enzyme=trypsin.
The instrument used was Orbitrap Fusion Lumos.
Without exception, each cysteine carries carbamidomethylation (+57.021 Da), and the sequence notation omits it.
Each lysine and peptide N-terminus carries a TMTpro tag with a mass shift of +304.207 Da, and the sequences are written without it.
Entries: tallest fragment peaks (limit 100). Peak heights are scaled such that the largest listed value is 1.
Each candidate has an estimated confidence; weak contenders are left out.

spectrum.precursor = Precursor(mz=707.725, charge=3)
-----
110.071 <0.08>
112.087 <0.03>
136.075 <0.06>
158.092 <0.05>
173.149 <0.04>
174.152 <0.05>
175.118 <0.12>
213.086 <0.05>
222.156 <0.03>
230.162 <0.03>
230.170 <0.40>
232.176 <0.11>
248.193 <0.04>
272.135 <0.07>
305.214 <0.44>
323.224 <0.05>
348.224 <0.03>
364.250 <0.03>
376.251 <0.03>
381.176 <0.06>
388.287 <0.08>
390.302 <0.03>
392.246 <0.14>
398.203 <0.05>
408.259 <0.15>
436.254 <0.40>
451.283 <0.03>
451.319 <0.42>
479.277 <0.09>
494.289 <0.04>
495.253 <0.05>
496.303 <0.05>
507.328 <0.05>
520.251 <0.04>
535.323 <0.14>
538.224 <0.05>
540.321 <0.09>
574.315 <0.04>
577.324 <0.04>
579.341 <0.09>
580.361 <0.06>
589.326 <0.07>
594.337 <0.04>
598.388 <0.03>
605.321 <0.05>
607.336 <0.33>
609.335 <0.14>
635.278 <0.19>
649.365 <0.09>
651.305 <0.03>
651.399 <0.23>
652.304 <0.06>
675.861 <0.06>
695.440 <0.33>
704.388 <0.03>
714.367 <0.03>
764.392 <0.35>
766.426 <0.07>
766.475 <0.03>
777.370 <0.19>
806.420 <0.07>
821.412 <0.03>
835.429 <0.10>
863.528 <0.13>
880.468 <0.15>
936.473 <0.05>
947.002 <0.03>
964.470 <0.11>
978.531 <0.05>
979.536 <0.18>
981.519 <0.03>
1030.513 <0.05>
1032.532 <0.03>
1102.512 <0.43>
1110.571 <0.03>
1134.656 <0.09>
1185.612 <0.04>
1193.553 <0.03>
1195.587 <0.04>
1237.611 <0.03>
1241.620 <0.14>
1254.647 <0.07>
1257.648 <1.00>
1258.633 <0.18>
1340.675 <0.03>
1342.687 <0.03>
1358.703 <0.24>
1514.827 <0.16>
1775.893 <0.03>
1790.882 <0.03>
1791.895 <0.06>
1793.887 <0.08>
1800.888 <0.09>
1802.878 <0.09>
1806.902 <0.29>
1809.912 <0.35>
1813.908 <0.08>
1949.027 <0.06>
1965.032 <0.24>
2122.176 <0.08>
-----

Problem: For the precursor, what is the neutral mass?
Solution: Neutral mass = 3 × (m/z − 1.00728) = 2120.153 Da.

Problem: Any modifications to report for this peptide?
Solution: No modification to report.

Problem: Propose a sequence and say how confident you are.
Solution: SSQPPADRDPAPFK [0.99]

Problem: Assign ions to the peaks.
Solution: 451.319: y1 | 598.388: y2 | 695.440: y3 | 348.224: y3++ | 766.475: y4 | 863.528: y5 | 1134.656: y7 | 1514.827: y11 | 392.246: b1 | 479.277: b2 | 607.336: b3 | 704.388: b4 | 1258.633: b9 | 589.326: b3-H2O | 364.250: a1 | 451.283: a2 | 579.341: a3 | 381.176: internal-PPAD | 652.304: internal-PPADRD | 112.087: immonium R-NH3 | 305.214: cleaved tag
Likely co-fragmented peptide: MVNDAEK, 2+, precursor 707.90. Ions: 535.323: b2 | 580.361: y2 | 649.365: b3 | 651.399: y3 | 764.392: b4 | 766.426: y4 | 835.429: b5 | 880.468: y5 | 964.470: b6 | 979.536: y6